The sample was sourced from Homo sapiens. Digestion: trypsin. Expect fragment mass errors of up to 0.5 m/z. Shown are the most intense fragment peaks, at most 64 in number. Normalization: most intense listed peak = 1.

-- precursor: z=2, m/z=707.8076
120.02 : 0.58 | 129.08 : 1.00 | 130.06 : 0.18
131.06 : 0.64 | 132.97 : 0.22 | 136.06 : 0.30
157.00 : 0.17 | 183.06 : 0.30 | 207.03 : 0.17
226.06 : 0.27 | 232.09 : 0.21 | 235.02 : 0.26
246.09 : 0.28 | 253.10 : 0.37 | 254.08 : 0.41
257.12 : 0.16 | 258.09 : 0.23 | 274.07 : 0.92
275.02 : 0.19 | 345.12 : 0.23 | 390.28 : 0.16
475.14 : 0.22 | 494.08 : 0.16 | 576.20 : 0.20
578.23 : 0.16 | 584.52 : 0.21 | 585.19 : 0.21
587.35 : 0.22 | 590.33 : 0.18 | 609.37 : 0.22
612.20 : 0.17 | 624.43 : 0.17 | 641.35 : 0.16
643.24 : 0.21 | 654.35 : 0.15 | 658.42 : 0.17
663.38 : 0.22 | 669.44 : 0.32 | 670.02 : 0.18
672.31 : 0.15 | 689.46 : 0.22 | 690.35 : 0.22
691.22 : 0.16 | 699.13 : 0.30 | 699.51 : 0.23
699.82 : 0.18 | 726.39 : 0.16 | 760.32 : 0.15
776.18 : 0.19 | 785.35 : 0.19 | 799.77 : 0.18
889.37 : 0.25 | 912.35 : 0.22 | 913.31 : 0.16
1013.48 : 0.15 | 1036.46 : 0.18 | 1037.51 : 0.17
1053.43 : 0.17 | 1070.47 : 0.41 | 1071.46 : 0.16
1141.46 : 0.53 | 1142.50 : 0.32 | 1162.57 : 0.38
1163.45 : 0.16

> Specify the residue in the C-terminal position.
Serine (S).

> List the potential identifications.
  LC[Carbamidomethyl]AGTGENKC[Carbamidomethyl]AFS - firm

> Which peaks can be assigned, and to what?
120.02: F immonium, 246.09: a2, 253.10: y2, 274.07: b2, 345.12: b3, 475.14: a5, 612.20: y5, 726.39: y6, 785.35: b8-H2O, 912.35: y8, 913.31: y8 iso1, 1013.48: y9, 1053.43: y10-NH3, 1070.47: y10, 1071.46: y10 iso1, 1141.46: y11, 1142.50: y11 iso1, 1162.57: b11, 1163.45: b11 iso1

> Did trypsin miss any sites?
1 in total, after K9.

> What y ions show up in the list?
y2, y5, y6, y8, y9, y10 and y11.

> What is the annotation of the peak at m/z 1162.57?
What appears at m/z 1162.57 is b11, namely the first 11 residues (LCAGTGENKCA), charge 1+.